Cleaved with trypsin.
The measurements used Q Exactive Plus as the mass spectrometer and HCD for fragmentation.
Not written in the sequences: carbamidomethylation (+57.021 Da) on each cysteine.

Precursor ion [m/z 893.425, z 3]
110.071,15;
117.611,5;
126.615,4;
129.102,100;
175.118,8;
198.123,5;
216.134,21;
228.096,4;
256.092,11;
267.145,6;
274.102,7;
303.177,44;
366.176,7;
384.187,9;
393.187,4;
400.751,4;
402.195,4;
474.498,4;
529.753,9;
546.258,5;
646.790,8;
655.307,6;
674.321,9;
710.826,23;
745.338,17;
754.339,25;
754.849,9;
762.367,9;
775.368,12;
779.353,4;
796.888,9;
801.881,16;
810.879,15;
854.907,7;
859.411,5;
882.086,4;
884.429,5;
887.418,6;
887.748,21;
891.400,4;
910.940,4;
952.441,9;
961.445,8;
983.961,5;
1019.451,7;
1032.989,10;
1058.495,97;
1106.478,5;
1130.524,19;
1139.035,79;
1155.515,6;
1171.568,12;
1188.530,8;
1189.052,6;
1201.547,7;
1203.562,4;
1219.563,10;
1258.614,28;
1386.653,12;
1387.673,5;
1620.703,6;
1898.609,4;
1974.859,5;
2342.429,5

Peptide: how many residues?
Residue count: 23.

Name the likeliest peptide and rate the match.
[Acetyl]-GSSKPDVEQGQHQSLPWTQQDQR - confident

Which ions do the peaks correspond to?
imm H = 110.071, y1 = 175.118, internal-SK-18 = 198.123, internal-SK = 216.134, b3-18 = 256.092, b3 = 274.102, y2 = 303.177, b4-18 = 384.187, b4 = 402.195, y8(2+) = 529.753, y4 = 546.258, b12(2+) = 646.790, y5 = 674.321, b13(2+) = 710.826, b14-18(2+) = 745.338, b14(2+) = 754.339, y12(2+) = 762.367, y6 = 775.368, b15-18(2+) = 801.881, b15(2+) = 810.879, y14(2+) = 854.907, b16(2+) = 859.411, precursor-18(3+) = 887.418, precursor-17(3+) = 887.748, b17(2+) = 952.441, y7 = 961.445, y17(2+) = 1032.989, y8 = 1058.495, y19-17(2+) = 1130.524, y19(2+) = 1139.035, b11 = 1155.515, y9 = 1171.568, b21(2+) = 1188.530, y10 = 1258.614, y11 = 1386.653

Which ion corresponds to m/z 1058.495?
Identity of m/z 1058.495: y8 - the last 8 residues (PWTQQDQR), charge 1+.